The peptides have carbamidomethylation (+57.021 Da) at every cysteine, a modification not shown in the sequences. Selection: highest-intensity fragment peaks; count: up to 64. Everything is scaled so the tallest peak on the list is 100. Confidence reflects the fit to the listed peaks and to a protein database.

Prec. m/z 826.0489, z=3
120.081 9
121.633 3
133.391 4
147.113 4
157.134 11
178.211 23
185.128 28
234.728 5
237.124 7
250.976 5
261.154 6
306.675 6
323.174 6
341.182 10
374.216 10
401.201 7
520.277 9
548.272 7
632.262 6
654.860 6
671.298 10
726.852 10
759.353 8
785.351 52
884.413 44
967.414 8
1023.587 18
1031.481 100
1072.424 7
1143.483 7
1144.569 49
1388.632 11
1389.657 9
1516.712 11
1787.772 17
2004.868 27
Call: LASSIAEQCGADEIFVNCHQAR [99%]
Molecular formula: C102H162N32O36S2
Intensity explained: 72%
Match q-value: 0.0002
Neutral mass: 2475.125 Da
Peak identities: 1031.481 -> y_8, 785.351 -> y_6, 1144.569 -> y_9, 884.413 -> y_7, 185.128 -> b_2, 2004.868 -> y_17, 1787.772 -> y_15-NH3, 157.134 -> a_2, 1516.712 -> y_13, 1388.632 -> y_11, 341.182 -> b_4-H2O, 374.216 -> y_3, 671.298 -> y_5, 120.081 -> imm. F, 967.414 -> y_16++, 401.201 -> SIAE internal

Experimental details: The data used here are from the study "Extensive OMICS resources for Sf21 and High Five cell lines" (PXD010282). The study covers Spodoptera frugiperda and Trichoplusia ni. Recorded for this sample: strain: High Five; material: cells; extract: tryptic peptides, high pH reversed-phase prefractionated; method: MaxQuant Andromeda peak list, HCD FTMS. Digest: trypsin. These are deconvoluted peaks, so an ion of higher charge, the precursor included, can appear at its 1+ m/z.